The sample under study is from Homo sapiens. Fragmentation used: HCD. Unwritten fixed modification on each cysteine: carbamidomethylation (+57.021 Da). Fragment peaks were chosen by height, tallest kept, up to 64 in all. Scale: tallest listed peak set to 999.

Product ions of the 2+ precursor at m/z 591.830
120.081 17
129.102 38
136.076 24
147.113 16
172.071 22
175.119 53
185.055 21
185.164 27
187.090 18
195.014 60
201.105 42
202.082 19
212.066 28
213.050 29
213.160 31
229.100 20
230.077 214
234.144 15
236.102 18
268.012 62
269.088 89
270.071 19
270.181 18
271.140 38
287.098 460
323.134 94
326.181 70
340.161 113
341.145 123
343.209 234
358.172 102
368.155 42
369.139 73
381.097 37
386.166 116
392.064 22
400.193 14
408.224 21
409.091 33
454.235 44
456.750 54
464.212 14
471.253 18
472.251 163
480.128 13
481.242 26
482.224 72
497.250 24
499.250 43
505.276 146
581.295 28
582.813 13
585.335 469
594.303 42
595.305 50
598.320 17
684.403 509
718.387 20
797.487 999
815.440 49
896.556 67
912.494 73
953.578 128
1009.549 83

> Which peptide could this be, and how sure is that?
{"DNGVLVLEPAR": "99%"}

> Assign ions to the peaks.
y7 at 797.487, y6 at 684.403, y5 at 585.335, b3 at 287.098, y3 at 343.209, b2 at 230.077, y4 at 472.251, y9 at 953.578, b4 at 386.166, a4 at 358.172, b3-H2O at 269.088, b4-NH3 at 369.139, b5-NH3 at 482.224, y3-NH3 at 326.181, y8 at 896.556, y1 at 175.119, b5 at 499.250, b4-H2O at 368.155, int NGV at 271.140, int VL at 213.160, b2-NH3 at 213.050, b2-H2O at 212.066, b6-NH3 at 581.295, int VL-CO at 185.164, b5-H2O at 481.242, int NG at 172.071, b3-NH3 at 270.071, a2 at 202.082, a5 at 471.253, int GVL at 270.181, b6 at 598.320

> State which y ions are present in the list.
y1, y3, y4, y5, y6, y7, y8 and y9.

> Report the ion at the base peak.
m/z 797.487 is y7: the last 7 residues (LVLEPAR), charge 1+.

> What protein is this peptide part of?
Cell surface glycoprotein MUC18 (MCAM, P43121), residues 301 to 311.

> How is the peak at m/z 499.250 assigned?
Identity of m/z 499.250: b5 - the first 5 residues (DNGVL), charge 1+.